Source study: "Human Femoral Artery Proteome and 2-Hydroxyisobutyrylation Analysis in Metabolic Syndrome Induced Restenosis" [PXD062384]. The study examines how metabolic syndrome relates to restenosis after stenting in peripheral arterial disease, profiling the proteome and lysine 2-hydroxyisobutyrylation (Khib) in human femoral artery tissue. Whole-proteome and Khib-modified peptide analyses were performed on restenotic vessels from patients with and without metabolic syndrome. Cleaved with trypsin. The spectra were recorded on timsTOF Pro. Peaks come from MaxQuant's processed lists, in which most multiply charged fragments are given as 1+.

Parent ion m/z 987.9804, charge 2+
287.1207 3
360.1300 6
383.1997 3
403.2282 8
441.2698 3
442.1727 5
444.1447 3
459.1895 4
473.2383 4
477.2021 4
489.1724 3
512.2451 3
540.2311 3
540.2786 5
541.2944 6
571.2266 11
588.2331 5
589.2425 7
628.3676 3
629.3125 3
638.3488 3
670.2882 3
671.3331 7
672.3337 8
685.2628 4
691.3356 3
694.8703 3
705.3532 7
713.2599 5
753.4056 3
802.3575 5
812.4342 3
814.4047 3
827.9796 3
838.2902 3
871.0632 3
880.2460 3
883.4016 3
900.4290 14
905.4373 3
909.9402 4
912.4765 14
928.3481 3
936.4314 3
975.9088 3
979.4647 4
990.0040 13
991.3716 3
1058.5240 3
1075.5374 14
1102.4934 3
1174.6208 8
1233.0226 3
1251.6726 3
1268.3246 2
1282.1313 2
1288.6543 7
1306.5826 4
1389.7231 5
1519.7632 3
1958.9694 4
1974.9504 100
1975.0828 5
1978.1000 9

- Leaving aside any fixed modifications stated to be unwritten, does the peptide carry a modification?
  No modification to report.

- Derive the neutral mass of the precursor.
  A neutral mass of 1973.946 Da follows from (m/z − 1.00728) × 2.

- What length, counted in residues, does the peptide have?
  Peptide length = 18 residues.

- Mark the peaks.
  403.23 y3
671.33 y5
912.48 y8
1075.54 y9
1174.62 y10
1288.65 y11
909.94 y16(2+)
900.43 b9
1058.52 y9-NH3
442.17 b5-NH3
571.23 b6-NH3
670.29 b7-NH3
883.40 b9-NH3
1102.49 b11-H2O
979.46 prec-NH3(2+)
1974.95 prec

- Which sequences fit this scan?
  VGGNMEVNVYGAIMHEVR
Confidence: 99%
Competing matches: -

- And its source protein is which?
  von Willebrand factor (VWF, P04275), residues 2034 to 2051.

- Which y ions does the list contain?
  y3, y5, y8, y9, y10, y11 and y16.